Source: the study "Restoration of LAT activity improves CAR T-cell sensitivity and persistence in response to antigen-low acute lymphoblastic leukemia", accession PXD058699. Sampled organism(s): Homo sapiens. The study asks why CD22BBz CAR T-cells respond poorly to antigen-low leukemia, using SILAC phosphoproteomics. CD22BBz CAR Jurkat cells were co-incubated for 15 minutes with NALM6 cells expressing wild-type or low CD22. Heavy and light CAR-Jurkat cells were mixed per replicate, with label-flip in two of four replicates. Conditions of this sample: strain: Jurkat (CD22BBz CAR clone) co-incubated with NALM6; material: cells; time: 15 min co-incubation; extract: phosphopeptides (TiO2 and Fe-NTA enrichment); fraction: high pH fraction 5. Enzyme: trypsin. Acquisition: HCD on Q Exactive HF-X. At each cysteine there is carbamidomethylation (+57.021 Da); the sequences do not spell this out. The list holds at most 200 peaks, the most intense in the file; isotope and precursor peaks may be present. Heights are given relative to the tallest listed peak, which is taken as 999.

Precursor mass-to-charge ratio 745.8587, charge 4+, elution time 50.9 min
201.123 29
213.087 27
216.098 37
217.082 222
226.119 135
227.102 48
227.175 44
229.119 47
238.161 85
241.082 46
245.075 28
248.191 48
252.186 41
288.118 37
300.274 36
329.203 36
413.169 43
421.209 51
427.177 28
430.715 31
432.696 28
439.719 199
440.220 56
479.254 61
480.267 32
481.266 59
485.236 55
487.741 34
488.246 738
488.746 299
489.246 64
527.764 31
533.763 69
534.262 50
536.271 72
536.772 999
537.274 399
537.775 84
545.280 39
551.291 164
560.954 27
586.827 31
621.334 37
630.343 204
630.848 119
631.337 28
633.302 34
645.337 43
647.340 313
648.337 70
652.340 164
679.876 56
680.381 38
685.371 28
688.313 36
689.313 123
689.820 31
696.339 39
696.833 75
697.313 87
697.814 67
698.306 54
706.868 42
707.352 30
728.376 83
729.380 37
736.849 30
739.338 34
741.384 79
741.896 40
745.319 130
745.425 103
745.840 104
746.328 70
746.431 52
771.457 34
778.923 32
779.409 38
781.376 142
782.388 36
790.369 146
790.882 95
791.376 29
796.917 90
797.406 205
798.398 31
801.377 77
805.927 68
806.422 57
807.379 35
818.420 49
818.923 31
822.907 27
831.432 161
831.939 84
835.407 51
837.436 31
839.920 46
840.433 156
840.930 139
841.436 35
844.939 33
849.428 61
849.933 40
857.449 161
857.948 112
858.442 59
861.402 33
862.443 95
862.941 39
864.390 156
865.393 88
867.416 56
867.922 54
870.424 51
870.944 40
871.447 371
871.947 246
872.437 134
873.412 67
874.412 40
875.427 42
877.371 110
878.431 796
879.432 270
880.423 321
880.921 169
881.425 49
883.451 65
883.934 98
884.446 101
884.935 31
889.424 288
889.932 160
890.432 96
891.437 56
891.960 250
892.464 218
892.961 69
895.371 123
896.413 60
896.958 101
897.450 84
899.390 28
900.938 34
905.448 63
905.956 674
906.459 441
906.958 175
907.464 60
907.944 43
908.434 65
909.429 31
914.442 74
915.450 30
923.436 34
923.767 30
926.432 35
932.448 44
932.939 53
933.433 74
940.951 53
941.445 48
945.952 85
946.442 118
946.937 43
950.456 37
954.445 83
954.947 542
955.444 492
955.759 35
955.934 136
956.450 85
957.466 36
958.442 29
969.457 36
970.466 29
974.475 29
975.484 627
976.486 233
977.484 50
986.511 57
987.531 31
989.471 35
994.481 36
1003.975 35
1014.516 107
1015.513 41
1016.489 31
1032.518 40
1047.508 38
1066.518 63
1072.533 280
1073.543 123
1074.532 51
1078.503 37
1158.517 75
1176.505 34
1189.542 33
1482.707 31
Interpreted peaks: 238.16 = y2 +GR(+6), 551.29 = y5 +PSE, 652.34 = y6 +T, 781.38 = y7 +E, 878.43 = y8 +P, 439.72 = y8^2+, 975.48 = y9 +P, 488.25 = y9^2+, 1072.53 = y10 +P, 536.77 = y10^2+, 427.18 = b3 +S(ph)PR(+6), 895.37 = b7, 790.37 = b13^2+, 889.42 = b15^2+ +PT, 954.95 = b16^2+ +M, 861.40 = y8-NH3, 430.72 = y8-H2O^2+, 957.47 = y9-H2O, 527.76 = y10-H2O^2+, 329.20 = b3-H3PO4, 797.41 = b7-H3PO4, 877.37 = b7-H2O, 741.38 = b13-H3PO4^2+, 840.43 = b15-H3PO4^2+, 880.42 = b15-H2O^2+, 905.96 = b16-H3PO4^2+, 945.95 = b16-H2O^2+, 946.44 = b16-NH3^2+, 994.48 = b17-H2O^2+, 213.09 = internal DP, 217.08 = internal SE, 226.12 = internal PQ, 227.10 = internal EP, 421.21 = internal PPPE, 685.37 = internal PAR(+6)PQE, 728.38 = internal PR(+6)PQQD, 440.22 = y8^2+ M+1, 488.75 = y9^2+ M+1, 489.25 = y9^2+ M+2, 537.27 = y10^2+ M+1, 537.78 = y10^2+ M+2, 729.38 = internal PR(+6)PQQD M+1, 840.93 = b15-H3PO4^2+ M+1, 841.44 = b15-H3PO4^2+ M+2, 879.43 = y8 M+1, 880.92 = b15-H2O^2+ M+1, 881.43 = b15-H2O^2+ M+2, 889.93 = b15^2+ M+1, 890.43 = b15^2+ M+2, 906.46 = b16-H3PO4^2+ M+1, 906.96 = b16-H3PO4^2+ M+2, 907.46 = b16-H3PO4^2+ M+3, 946.94 = b16-NH3^2+ M+1, 955.44 = b16^2+ M+1, 976.49 = y9 M+1, 977.48 = y9 M+2, 1073.54 = y10 M+1
Best candidate: S(ph)PR(+6)PQQDPAR(+6)PQEPTMPPPETPSEGR(+6)
Assignment confidence: 0.90
Bonds covered: 11 of 25
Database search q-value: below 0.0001
From protein: Protein PML (PML, P29590)
Order not fixed by the main ion series: S1-R3, P4-D7, P8-E13, P14-T15, P22-E24, G25-R26